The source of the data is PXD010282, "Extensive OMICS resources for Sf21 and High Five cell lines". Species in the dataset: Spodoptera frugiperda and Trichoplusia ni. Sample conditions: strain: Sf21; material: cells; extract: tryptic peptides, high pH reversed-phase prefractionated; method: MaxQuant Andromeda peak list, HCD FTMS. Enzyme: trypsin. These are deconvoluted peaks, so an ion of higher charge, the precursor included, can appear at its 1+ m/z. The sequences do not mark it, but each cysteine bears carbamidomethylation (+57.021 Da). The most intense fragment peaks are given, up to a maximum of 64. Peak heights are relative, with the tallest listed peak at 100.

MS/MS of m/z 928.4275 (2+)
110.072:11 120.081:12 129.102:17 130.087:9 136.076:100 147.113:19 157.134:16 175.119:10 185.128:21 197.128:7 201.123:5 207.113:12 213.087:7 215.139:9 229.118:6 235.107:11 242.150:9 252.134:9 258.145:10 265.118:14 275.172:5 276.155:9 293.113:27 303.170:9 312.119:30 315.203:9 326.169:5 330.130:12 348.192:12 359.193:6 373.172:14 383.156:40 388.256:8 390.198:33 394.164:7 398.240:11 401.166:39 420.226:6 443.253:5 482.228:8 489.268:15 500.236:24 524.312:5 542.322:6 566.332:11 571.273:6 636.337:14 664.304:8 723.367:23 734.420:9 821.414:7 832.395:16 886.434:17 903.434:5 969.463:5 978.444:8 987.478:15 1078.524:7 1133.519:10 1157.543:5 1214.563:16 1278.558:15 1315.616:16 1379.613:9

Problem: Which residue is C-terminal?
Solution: It is lysine (K).

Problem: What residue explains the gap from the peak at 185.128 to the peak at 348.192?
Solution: The gap amounts to 163.064; the matching residue is tyrosine (Y) at residue mass 163.063.

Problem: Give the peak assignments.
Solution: 147.113 y1 | 276.155 y2 | 390.198 y3 | 489.268 y4 | 636.337 y5 | 723.367 y6 | 886.434 y7 | 987.478 y8 | 1278.558 y11 | 1379.613 y12 | 185.128 b2 | 348.192 b3 | 129.102 y1-H2O | 130.087 y1-NH3 | 258.145 y2-H2O | 373.172 y3-NH3 | 969.463 y8-H2O | 1157.543 y10-CH4SO | 1214.563 y11-CH4SO | 1315.616 y12-CH4SO | 157.134 a2 | 207.113 AY-CO internal | 235.107 AY internal | 265.118 TY internal | 293.113 YE internal | 120.081 F immonium | 136.076 Y immonium

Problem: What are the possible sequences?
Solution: LAYETGSM(ox)TYSFVNEK
Match probability: 99%

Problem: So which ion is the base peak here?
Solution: m/z 136.076 is identified as Y immonium, representing the immonium ion of tyrosine.

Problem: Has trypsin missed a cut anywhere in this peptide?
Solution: No, none.